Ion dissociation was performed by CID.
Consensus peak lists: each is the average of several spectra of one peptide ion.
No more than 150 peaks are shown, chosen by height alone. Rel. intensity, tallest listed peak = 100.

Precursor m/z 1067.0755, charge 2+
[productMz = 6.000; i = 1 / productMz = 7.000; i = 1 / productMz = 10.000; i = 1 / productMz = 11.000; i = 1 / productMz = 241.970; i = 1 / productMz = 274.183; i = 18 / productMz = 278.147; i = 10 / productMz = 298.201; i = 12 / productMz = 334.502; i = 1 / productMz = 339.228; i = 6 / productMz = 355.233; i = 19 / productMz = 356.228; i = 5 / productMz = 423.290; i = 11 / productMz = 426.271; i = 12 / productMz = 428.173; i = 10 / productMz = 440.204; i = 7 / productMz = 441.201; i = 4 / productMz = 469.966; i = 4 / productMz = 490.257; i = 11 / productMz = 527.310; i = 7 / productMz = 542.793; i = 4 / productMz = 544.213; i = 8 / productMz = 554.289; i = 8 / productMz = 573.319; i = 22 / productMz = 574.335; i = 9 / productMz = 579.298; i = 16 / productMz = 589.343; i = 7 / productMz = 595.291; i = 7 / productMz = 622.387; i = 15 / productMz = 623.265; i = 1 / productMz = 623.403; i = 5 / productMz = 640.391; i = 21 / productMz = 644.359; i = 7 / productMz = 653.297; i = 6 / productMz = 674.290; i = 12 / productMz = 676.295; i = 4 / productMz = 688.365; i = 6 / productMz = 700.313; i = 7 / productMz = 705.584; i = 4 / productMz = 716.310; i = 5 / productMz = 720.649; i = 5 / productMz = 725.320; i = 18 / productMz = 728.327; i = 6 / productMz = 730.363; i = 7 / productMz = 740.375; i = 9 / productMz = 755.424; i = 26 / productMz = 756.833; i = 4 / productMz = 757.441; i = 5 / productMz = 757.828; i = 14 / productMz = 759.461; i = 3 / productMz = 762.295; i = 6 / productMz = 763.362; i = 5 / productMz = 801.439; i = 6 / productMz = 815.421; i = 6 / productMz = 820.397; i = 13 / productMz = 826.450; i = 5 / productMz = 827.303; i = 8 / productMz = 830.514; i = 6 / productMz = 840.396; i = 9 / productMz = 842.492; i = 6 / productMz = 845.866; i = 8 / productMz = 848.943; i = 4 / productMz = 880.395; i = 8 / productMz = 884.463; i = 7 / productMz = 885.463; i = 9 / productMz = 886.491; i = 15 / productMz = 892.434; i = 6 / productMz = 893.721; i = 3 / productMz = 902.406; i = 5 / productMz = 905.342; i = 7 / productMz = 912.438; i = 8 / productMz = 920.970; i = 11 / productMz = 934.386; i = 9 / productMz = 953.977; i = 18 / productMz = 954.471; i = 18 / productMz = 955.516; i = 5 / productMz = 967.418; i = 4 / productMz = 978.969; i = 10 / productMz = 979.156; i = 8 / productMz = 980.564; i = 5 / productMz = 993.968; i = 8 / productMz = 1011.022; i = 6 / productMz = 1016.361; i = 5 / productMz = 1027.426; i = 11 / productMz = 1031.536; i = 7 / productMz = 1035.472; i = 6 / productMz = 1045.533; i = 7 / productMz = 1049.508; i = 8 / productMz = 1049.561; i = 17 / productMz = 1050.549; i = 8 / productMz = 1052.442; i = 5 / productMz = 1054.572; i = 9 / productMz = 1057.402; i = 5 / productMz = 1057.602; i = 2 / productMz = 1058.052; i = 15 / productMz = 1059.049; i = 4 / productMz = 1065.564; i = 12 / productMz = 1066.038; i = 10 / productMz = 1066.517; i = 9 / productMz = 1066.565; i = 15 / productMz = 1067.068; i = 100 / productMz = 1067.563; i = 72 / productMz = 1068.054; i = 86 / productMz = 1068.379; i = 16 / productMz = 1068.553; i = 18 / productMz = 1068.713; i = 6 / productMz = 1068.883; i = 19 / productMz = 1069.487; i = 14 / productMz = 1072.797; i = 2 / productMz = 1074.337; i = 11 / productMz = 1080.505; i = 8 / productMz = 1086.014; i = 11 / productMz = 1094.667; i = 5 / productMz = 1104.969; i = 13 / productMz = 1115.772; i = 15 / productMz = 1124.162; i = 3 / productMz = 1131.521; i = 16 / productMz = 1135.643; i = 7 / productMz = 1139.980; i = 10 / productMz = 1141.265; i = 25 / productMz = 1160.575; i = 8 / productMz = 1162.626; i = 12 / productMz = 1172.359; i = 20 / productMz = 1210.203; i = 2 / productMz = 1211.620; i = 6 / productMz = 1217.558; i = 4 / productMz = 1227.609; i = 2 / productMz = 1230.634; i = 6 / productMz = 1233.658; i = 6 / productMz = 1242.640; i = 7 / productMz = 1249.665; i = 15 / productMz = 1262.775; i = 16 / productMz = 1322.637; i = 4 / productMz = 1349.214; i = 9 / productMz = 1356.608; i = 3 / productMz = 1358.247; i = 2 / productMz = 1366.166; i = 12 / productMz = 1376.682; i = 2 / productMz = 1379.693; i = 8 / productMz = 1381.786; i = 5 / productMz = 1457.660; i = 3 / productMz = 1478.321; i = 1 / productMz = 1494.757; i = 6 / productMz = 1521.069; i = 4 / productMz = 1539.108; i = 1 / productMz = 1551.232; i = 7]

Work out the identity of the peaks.
274.183 -> y2, 355.233 -> b3, 426.271 -> b4, 527.310 -> b5, 573.319 -> y5, 622.387 -> b6-H2O, 640.391 -> b6, 644.359 -> y6, 755.424 -> b7, 757.441 -> y7, 884.463 -> b8, 886.491 -> y8, 953.977 -> y17++, 954.471 -> y17++ isotope, 1031.536 -> y9-H2O, 1049.561 -> y9, 1050.549 -> y9 isotope, 1058.052 -> prec-H2O++, 1067.068 -> prec++, 1067.563 -> prec++ isotope, 1068.054 -> prec++ 2nd isotope, 1068.553 -> prec++ 3rd isotope, 1162.626 -> y10, 1230.634 -> b11-NH3, 1249.665 -> y11, 1376.682 -> b12

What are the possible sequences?
1. LLQATLDESLYELAGELVR (secure)

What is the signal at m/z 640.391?
Assignment for m/z 640.391: b6, i.e. the first 6 residues (LLQATL), charge 1+.

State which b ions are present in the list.
b3, b4, b5, b6, b7, b8 and b12.

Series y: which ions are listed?
y2, y5, y6, y7, y8, y9, y10, y11 and y17.